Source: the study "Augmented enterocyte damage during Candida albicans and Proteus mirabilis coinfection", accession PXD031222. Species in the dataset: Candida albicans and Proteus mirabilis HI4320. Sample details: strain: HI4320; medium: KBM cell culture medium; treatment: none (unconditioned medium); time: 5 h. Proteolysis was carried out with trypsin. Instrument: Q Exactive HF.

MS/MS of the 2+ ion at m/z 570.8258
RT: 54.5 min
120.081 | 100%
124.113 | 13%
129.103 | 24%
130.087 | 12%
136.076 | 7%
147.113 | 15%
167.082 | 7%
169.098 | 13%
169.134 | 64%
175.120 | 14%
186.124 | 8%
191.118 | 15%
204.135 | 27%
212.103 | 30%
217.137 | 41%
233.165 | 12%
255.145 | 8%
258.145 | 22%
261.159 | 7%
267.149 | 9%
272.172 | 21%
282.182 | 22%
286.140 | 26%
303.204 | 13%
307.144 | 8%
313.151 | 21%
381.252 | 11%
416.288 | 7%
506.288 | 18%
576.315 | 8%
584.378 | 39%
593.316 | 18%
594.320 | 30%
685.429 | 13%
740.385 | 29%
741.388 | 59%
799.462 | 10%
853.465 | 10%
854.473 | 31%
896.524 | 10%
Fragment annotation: 147.113 = y1 +K, 204.135 = y2 +G, 303.204 = y3 +V, 416.288 = y4 +L, 584.378 = y6 +PA, 685.429 = y7 +T, 799.462 = y8 +N, 896.524 = y9 +P, 129.103 = y1-18, 130.087 = y1-17, 186.124 = y2-18, 217.137 = a2, 282.182 = int. PAL, 313.151 = int. PNT, 381.252 = int. PALV
Putative IDs: {"IMPNTPALVGK": "99%"}
Elemental formula: C51H89N13O14S
Cleavages seen: 8 of 10
Species: Proteus mirabilis
Observed mass: 1139.637 Da
Order not fixed by the main ion series: I1-M2, P6-A7